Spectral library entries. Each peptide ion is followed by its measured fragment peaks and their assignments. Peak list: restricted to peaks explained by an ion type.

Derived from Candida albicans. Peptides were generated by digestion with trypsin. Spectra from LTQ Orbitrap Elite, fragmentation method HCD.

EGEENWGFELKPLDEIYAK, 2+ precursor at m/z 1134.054
948.510; 100% [y8]
381.216; 65% [y3]
218.151; 53% [y2]
129.103; 49% [y1-H2O]
1522.823; 39% [y13]
147.114; 37% [y1]
455.216; 33% [int(PLDE)]
1076.604; 28% [y9]
136.077; 26% [immonium Y]
1125.547; 24% [precursor-NH3++]
623.345; 22% [y5]
728.262; 22% [b6-NH3]
326.173; 21% [int(PLD)]
298.105; 21% [b3-H2O]
727.271; 20% [b6-H2O]
130.087; 19% [y1-NH3]
494.300; 19% [y4]
1189.685; 18% [y10]
568.301; 18% [int(PLDEI)]
541.194; 16% [b5-H2O]
785.282; 16% [b7-NH3]
159.093; 16% [immonium W]
102.056; 15% [a1]
316.116; 14% [b3]
1318.740; 14% [y11]
542.181; 13% [b5-NH3]
559.204; 13% [b5]
244.092; 13% [int(EN)]
334.142; 13% [int(GFE)]
1465.811; 13% [y12]
745.281; 12% [b6]
187.073; 12% [b2]
1125.049; 12% [precursor-H2O++]
1708.903; 11% [y14]
738.373; 11% [y6]
200.141; 10% [y2-H2O]
Match probability: 99%

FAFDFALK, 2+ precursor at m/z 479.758
120.082; 100% [immonium F]
191.119; 18% [a2]
129.103; 13% [y1-H2O]
147.114; 11% [y1]
130.087; 9% [y1-NH3]
219.114; 8% [b2]
334.141; 8% [int(AFD)]
740.405; 7% [y6]
260.198; 6% [y2]
263.104; 5% [int(FD)]
410.174; 5% [int(FDF)]
811.440; 4% [y7]
331.236; 4% [y3]
593.333; 3% [y5]
235.109; 3% [int(FD-CO)]
185.130; 2% [int(AL)]
Match probability: 99%

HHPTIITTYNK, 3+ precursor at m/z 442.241
275.127; 100% [b2]
129.103; 75% [y1-H2O]
136.076; 73% [immonium Y]
110.072; 50% [immonium H]
261.157; 39% [y2]
147.114; 31% [y1]
626.317; 27% [y5]
130.087; 26% [y1-NH3]
586.313; 18% [b5]
424.221; 18% [y3]
525.270; 17% [y4]
455.217; 17% [b4-H2O]
228.113; 17% [b4-H2O++]
473.229; 16% [b4]
244.131; 14% [y2-NH3]
568.301; 11% [b5-H2O]
247.132; 11% [a2]
Match probability: 99%

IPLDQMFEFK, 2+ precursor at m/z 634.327
120.082; 100% [immonium F]
183.151; 81% [a2]
944.425; 43% [y7]
294.183; 41% [y2]
147.114; 39% [y1]
129.103; 38% [y1-H2O]
211.146; 37% [b2]
577.785; 36% [y9++]
1057.507; 32% [y8]
326.173; 23% [int(PLD)]
104.054; 23% [immonium M]
130.087; 22% [y1-NH3]
570.297; 16% [y4]
244.094; 14% [int(DQ)]
454.233; 14% [int(PLDQ)]
101.072; 13% [immonium Q]
1154.561; 12% [y9]
701.334; 9% [y5]
405.215; 9% [y3-H2O]
Match probability: 99%